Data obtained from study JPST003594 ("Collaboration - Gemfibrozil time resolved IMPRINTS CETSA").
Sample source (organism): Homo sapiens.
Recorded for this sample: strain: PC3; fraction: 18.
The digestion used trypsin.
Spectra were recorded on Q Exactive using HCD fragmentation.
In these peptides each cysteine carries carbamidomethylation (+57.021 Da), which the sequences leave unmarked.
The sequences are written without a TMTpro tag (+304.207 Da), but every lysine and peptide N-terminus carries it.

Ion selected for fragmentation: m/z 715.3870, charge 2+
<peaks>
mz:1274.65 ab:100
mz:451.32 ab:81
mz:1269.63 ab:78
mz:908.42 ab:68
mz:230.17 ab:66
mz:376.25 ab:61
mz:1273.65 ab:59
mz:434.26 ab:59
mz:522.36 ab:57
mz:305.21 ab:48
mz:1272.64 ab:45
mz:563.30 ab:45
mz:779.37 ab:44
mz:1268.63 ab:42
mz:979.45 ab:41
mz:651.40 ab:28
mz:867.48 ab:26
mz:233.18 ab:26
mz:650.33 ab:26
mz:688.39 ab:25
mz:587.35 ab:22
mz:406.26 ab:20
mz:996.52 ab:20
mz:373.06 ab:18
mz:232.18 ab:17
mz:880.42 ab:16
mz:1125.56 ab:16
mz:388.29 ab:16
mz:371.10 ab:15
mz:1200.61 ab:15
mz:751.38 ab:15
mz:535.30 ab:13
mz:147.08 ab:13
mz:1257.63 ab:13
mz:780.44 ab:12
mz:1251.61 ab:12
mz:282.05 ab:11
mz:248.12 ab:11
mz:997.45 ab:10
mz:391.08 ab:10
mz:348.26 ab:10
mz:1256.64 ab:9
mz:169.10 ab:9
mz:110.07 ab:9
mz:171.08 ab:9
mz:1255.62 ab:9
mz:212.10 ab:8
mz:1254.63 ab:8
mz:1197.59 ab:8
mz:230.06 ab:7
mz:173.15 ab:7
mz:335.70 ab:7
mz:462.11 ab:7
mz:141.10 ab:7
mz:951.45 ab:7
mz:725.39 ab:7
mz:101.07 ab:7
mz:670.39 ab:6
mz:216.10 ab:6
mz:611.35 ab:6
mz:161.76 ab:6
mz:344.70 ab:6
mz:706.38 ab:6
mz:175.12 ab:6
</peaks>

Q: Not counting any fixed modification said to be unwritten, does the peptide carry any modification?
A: The answer is no.

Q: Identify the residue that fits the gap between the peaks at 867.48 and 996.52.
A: Peak-to-peak difference 129.04; matches glutamate (E), residue mass 129.04.

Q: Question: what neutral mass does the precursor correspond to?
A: 1428.759 Da, calculated as (m/z − 1.00728) × 2.

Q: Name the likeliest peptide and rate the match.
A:
#1 EESEEAK [secure, 99%]

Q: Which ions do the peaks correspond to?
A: 451.32 y1; 522.36 y2; 651.40 y3; 780.44 y4; 867.48 y5; 996.52 y6; 434.26 b1; 563.30 b2; 650.33 b3; 779.37 b4; 908.42 b5; 979.45 b6; 406.26 a1; 535.30 a2; 751.38 a4; 880.42 a5; 951.45 a6; 706.38 parent-H2O 2+; 305.21 tag ion

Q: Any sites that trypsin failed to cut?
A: No missed sites.

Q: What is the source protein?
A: Neurofilament light polypeptide (NEFL, P07196), residues 500 to 506 (not unique: other genes encoding it, 1).